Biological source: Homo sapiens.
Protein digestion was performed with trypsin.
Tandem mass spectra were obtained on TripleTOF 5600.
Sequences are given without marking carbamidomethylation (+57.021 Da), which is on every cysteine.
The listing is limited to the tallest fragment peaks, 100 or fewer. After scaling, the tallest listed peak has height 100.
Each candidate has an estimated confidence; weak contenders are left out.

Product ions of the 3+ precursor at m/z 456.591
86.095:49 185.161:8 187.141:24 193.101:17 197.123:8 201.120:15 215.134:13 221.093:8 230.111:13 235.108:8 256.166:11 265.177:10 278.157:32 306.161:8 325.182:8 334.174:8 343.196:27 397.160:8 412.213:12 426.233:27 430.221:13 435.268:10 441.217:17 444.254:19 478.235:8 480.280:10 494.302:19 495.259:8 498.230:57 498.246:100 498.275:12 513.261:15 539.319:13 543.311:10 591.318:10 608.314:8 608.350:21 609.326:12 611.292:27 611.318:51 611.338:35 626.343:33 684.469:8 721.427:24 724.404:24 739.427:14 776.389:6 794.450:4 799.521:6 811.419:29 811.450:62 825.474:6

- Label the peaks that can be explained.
  86.095  imm(L/I)
187.141  a2
221.093  internal-GY
278.157  y2
306.161  y5(2+)
325.182  b3-18
334.174  internal-LGY
343.196  b3
426.233  b4-18
441.217  y3
444.254  b4
498.246  y4
539.319  b5-18
611.318  y5
626.343  b6-18
724.404  y6
739.427  b7-18
811.450  y7

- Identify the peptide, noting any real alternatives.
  {"TLQTISLLGYMK": "99%"}

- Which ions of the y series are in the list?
  y2, y3, y4, y5, y6 and y7.

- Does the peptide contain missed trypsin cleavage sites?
  It has none.

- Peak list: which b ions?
  b3 and b4.